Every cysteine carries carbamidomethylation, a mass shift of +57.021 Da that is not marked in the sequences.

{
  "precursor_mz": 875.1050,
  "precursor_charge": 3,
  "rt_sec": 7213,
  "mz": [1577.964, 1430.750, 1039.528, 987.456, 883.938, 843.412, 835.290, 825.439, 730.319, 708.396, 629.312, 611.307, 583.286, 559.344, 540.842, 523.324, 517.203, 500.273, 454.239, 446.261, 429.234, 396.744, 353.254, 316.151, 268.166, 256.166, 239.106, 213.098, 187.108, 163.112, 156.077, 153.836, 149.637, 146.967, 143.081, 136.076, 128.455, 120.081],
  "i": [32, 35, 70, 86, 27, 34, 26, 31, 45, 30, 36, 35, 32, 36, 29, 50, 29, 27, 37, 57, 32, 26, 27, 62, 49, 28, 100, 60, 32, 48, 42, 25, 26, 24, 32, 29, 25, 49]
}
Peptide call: AALPGILSELDVDVNEGSLM[Oxidation]ELQGH (prob. 90%)
Molecular formula: C112H183N29O41S | Theoretical neutral mass: 2622.2847 Da | Mass error: +3.2 ppm | Termini: one end was not made by the enzyme
What each peak is:
156.077,y1 +H
213.098,y2 +G
454.239,y4 +LQ
583.286,y5 +E
730.319,y6 +M[Oxidation]
987.456,y9 +GSL
143.081,b2 +AA
256.166,b3 +L
523.324,b6 +PGI
268.166,LPG internal

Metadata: Sample: Homo sapiens. Sample conditions: strain: SMS-CTR; material: rhabdomyosarcoma cell line; genotype: HRAS Q61K mutant; extract: multiplexed kinase inhibitor bead enrichment. Digestion of the proteins employed trypsin. The spectra come from Q Exactive HF, and fragmentation was by HCD.